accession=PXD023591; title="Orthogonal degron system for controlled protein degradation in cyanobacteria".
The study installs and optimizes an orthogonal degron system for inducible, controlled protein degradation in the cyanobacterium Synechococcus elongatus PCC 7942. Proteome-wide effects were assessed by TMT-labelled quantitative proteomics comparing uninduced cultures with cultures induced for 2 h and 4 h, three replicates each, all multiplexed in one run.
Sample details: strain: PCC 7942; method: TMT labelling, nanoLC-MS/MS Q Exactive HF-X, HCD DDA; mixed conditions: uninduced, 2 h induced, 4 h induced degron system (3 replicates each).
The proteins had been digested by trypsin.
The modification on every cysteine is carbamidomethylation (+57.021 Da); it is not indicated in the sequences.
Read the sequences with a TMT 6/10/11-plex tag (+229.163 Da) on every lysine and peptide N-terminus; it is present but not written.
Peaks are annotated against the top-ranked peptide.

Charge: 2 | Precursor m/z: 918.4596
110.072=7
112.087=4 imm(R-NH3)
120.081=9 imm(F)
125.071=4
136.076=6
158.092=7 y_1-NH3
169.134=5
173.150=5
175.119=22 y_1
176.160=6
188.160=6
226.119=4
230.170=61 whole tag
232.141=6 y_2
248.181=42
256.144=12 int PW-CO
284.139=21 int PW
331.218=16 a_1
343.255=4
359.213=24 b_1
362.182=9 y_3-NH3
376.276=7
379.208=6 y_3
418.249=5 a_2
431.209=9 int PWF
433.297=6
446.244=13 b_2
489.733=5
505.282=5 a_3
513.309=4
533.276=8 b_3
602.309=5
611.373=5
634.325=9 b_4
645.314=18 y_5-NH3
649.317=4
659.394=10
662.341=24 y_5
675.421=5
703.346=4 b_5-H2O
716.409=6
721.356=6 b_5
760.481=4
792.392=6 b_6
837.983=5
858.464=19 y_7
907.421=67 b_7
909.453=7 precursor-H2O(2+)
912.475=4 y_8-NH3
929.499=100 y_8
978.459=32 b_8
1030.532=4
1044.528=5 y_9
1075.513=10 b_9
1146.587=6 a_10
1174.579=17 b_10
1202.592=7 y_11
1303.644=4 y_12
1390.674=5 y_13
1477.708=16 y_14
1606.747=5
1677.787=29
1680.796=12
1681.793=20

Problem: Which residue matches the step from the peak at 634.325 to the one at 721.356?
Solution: Taking the difference yields 87.031, in agreement with serine (S), residue mass 87.032.

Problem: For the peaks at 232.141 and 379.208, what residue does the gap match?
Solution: Gap: 147.067 | Match: phenylalanine (F) | Residue mass: 147.068

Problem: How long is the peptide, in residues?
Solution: The peptide is 15 residues long.

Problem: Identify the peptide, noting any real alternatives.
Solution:
1. ESSTSADAPVPWFGR (prob. 99%)

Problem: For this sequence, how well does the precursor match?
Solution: The calculated m/z equals 918.4599; accordingly, the error equals -0.3 ppm.

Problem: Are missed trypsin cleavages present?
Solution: No missed cleavages.

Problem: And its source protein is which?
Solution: Uncharacterized protein (Synpcc7942_0013, Q31SC4), residues 136 to 150.

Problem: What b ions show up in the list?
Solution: b1, b2, b3, b4, b5, b6, b7, b8, b9 and b10.